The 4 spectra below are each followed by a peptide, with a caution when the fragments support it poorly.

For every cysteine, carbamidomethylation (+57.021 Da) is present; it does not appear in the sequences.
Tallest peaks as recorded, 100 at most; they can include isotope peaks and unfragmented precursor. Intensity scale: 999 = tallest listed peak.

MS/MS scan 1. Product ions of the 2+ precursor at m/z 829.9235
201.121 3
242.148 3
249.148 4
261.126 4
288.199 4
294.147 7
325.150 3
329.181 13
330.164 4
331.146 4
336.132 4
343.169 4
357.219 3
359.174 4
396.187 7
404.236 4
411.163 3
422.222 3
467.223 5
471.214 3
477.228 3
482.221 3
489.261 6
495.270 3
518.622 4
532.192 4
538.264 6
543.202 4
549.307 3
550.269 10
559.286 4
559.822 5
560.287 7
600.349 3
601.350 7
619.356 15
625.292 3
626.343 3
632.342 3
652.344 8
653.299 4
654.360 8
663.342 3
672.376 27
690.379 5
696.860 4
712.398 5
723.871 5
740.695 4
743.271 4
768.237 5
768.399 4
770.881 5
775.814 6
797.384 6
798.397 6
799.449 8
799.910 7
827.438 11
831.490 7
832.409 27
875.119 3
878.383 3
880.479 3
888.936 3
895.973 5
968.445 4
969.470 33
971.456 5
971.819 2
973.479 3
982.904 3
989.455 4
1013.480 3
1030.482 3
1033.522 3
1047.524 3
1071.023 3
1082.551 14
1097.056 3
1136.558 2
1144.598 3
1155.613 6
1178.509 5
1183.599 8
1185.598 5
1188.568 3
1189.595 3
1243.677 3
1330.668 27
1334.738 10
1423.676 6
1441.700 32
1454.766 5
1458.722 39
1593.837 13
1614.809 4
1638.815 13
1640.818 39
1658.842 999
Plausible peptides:
1) SLQFTLHCALQANR (prob. 90%)
Share of listed intensity explained: 75% | Source protein: Leucine-rich PPR motif-containing protein, mitochondrial (Lrpprc, Q6PB66) | Neutral mass: 1657.832 Da
Ion assignments:
prec	1658.842
y12	1458.722
y8	969.470
y12-17	1441.700
y7	832.409
y6	672.376
y11	1330.668
y9	1082.551
b3	329.181
b7	827.438
a7	799.449
y10	1183.599
b6	690.379
y3-17	343.169
b5-18	559.286
b2	201.121

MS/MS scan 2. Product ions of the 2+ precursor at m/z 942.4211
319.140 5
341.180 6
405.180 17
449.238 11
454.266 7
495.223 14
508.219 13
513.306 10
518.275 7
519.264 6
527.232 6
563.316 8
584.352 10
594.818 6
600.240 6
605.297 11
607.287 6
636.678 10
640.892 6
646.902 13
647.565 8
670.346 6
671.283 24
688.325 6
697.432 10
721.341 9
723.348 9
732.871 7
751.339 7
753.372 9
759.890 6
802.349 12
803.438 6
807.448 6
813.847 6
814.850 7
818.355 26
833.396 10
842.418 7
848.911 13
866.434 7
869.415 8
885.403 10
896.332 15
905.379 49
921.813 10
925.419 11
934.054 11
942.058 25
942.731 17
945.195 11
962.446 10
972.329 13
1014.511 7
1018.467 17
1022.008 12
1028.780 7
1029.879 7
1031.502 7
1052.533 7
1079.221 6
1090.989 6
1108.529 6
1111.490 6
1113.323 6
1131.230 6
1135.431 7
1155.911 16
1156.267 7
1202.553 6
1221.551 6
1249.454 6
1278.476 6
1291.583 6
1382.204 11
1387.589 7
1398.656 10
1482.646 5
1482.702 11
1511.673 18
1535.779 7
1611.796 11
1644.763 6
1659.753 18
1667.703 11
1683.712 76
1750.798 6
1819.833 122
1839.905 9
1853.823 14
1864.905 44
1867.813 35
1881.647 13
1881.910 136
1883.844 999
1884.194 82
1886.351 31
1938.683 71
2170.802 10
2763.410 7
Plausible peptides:
1) TVGMLSNM(+31.99)ISFYDM(+15.99)AR (prob. 30%)
2) TVGM(+31.99)LSNMISFYDM(+15.99)AR (prob. 10%)
The site of the modification is ambiguous.
Neutral mass: 1882.828 Da
Ion assignments for the first candidate:
prec	1883.844
y14	1683.712
y7	905.379
y6	818.355
y5	671.283
y8	1018.467
y4	508.219
b9-17	962.446
y5-64	607.287
y13^2+	813.847

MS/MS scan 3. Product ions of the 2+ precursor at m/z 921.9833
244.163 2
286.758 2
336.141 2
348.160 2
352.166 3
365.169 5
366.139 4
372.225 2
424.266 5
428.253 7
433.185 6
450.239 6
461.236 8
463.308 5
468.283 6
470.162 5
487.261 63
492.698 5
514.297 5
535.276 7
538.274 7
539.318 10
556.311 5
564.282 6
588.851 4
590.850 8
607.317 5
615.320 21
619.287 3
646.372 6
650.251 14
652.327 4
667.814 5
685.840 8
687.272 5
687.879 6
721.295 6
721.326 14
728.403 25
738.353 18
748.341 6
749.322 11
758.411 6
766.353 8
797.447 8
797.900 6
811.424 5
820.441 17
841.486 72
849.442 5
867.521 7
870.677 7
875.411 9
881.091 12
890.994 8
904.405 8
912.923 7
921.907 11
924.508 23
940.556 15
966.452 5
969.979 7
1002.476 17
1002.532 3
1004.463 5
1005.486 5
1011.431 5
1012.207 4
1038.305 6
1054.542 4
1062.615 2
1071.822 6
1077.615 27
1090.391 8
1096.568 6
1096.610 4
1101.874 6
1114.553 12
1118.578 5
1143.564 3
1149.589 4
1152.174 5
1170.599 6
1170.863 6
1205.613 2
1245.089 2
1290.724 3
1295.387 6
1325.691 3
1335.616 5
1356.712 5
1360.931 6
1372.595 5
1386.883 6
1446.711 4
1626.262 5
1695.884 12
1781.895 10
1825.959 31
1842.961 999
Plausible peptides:
1) FGFGGSNVHVILQPNTR (prob. 90%)
Share of listed intensity explained: 72% | Source protein: Fatty acid synthase (Fasn, P19096) | Neutral mass: 1841.952 Da
Ion assignments:
prec	1842.961
y7	841.486
y4	487.261
y9	1077.615
y6	728.403
y5	615.320
a8	738.353
b10	1002.476
y8	940.556
b7-17	650.251
y16	1695.884
b8-17	749.322
b8	766.353
b8-18	748.341
b13	1356.712
y15-17^2+	811.424
y10^2+	588.851
y11	1290.724
b3	352.166

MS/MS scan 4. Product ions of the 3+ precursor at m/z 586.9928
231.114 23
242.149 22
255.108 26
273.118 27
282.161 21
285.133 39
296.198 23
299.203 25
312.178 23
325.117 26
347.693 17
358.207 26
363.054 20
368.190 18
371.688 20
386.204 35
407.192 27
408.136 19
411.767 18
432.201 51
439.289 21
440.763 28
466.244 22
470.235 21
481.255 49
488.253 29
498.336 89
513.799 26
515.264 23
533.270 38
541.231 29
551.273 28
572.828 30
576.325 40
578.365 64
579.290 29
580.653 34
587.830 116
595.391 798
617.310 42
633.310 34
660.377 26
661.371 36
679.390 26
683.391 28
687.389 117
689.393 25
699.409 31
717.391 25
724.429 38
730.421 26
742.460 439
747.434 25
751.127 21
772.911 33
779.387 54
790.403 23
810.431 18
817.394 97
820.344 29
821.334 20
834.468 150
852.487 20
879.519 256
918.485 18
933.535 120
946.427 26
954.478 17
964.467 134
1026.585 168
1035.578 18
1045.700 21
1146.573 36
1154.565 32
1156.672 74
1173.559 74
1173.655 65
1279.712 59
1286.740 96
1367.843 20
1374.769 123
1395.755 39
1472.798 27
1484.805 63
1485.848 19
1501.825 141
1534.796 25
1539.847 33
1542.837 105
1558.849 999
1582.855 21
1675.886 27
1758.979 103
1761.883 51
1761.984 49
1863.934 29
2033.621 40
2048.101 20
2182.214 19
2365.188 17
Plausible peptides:
1) SLGQSLFFHFPPLLR (prob. 99%)
Share of listed intensity explained: 54% | Source protein: BOS complex subunit NOMO1 (Nomo1, Q6GQT9) | Neutral mass: 1757.957 Da
Ion assignments:
y13	1558.849
y5	595.391
y6	742.460
y7	879.519
y8	1026.585
y12	1501.825
y11^2+	687.389
y10	1286.740
y4	498.336
y9	1173.655
y5-17	578.365
y12-17	1484.805
FFH internal	432.201
FH internal	285.133
b10-18	1146.573
b4	386.204
GQS internal	273.118
GQS-18 internal	255.108
a4	358.207
y8^2+	513.799
b4-18	368.190

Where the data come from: The sample is from Mus musculus. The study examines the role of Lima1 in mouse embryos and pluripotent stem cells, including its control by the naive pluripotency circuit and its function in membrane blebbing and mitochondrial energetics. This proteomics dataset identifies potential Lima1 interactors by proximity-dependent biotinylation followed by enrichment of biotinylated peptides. Peptides were generated by digestion with trypsin. Instrument: timsTOF Pro. Peaks come from MaxQuant's processed lists, in which most multiply charged fragments are given as 1+.